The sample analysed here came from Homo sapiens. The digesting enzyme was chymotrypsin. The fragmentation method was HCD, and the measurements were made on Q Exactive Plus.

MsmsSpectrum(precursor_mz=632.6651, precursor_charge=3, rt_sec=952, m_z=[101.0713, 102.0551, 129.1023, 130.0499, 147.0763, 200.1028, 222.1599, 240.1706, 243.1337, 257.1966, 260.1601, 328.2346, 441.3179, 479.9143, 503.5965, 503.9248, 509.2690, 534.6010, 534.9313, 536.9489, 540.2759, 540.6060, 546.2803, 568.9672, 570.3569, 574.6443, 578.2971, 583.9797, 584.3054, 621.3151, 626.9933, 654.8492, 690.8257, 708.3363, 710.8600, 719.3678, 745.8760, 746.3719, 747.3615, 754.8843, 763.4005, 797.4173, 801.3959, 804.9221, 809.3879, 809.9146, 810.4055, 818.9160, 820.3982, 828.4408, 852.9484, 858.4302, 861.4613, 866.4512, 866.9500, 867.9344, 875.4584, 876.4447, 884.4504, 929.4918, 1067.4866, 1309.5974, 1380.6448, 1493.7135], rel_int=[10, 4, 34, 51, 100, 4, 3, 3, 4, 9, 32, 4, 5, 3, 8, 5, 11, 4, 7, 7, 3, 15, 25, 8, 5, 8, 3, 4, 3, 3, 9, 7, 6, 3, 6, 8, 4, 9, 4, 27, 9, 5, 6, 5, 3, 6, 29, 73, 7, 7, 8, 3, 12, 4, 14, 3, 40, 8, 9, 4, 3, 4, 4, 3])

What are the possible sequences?
KKALEEETKNHEAQIQ
Confidence: 99%

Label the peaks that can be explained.
101.0713 → imm Q
102.0551 → imm E
129.1023 → b2 2+
130.0499 → y1-NH3
147.0763 → y1
200.1028 → internal-AQ
240.1706 → b2-NH3
243.1337 → y2-NH3
257.1966 → b2
260.1601 → y2
328.2346 → b3
441.3179 → b4
570.3569 → b5
626.9933 → precursor-NH3 3+
654.8492 → b11 2+
708.3363 → y6-NH3
710.8600 → b12-NH3 2+
719.3678 → b12 2+
745.8760 → b13-H2O 2+
746.3719 → b13-NH3 2+
754.8843 → b13 2+
809.9146 → b14-H2O 2+
810.4055 → b14-NH3 2+
818.9160 → b14 2+
820.3982 → y14 2+
828.4408 → b7
866.4512 → b15-H2O 2+
866.9500 → b15-NH3 2+
875.4584 → b15 2+
884.4504 → y15 2+
929.4918 → b8
1309.5974 → y11-NH3

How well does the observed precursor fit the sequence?
We calculate m/z 632.6656, so the error is -0.7 ppm.

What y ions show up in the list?
y1, y2, y14 and y15.

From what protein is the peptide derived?
Myosin-10 (MYH10, P35580), residues 1180 to 1195.